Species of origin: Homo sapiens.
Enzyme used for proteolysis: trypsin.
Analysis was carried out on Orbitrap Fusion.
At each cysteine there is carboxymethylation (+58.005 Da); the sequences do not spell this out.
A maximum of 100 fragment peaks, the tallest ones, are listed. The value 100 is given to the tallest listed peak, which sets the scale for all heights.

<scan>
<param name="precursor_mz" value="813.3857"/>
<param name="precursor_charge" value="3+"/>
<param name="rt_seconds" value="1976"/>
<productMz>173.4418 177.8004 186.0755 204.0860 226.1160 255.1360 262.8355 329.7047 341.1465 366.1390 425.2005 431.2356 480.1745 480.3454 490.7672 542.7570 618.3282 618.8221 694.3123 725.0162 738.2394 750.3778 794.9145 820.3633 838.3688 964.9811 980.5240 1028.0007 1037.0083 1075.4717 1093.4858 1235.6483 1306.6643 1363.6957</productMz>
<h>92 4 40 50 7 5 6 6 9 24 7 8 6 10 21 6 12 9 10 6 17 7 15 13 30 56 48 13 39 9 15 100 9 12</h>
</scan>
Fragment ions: no ion series assigned
Call: unidentified
Neutral mass: 2437.135 Da